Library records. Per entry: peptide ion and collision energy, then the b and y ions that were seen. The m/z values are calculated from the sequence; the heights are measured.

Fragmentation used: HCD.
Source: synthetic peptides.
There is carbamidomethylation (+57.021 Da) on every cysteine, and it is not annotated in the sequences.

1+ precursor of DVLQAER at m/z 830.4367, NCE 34
175.119;0.90(y1)  215.103;0.42(b2)  304.162;0.08(y2)  328.187;0.37(b3)  375.199;0.11(y3)
456.245;0.20(b4)  503.257;0.08(y4)  527.282;0.16(b5)  616.341;0.09(y5)  656.325;0.03(b6)
715.410;1.00(y6)

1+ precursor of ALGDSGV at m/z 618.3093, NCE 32
118.086;0.21(y1)  175.108;0.45(y2)  185.128;1.00(b2)  242.150;0.33(b3)  262.140;0.50(y3)
357.177;0.82(b4)  434.188;0.25(y5)  444.209;0.44(b5)  501.230;0.33(b6)

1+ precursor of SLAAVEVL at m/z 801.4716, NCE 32
132.102;0.06(y1)  201.123;0.26(b2)  231.170;0.10(y2)  272.160;0.69(b3)  343.198;1.00(b4)
442.266;0.32(b5)  571.309;0.33(b6)  670.377;0.05(b7)